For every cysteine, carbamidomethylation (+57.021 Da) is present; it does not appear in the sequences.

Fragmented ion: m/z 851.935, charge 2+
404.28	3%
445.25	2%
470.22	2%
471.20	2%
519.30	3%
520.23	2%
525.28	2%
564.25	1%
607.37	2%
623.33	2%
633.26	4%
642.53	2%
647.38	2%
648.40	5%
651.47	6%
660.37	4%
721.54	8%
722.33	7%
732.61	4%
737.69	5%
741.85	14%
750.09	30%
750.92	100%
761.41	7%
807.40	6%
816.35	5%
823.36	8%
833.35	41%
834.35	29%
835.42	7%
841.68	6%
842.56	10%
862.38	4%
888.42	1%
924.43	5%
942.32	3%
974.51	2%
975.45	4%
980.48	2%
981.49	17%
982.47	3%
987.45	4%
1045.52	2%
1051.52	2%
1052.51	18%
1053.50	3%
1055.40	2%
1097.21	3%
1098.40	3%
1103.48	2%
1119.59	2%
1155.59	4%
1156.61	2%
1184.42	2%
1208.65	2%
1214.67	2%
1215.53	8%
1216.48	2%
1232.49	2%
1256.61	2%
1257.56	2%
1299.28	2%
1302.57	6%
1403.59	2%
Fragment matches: y3 404.28 | y4 519.30 | b6-H2O 633.26 | y5 648.40 | y13-H2O++ 741.85 | y13++ 750.92 | y6 761.41 | p-H2O++ 842.56 | b9 942.32 | y8 981.49 | y8 13C 982.47 | y9 1052.51 | y9 13C 1053.50 | b10 1055.40 | b11 1184.42 | y10 1215.53 | y10 13C 1216.48 | y11 1302.57
Call: SDPTSYAGYIEDLK[Label:13C(6)15N(2)]K[Label:13C(6)15N(2)]
Estimated confidence: 90%
Also possible: n/a
Mods: a heavy SILAC label on K14 and a heavy SILAC label on K15 | Elemental formula: C63[13C]12H115N13[15N]4O27 | Matched intensity: 47% | Species: Homo sapiens | Order taken from the database: S1-D2, P3-T4, G8-Y9, L13-K15

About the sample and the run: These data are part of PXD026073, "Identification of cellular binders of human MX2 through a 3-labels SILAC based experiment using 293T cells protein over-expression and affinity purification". The sample was obtained from Homo sapiens. Conditions of this sample: strain: 293T; material: cell lysate; extract: streptavidin affinity purification. Digestion of the proteins employed trypsin. Spectra from LTQ Orbitrap Velos. MS2 resolution: low (0.5 m/z tolerance).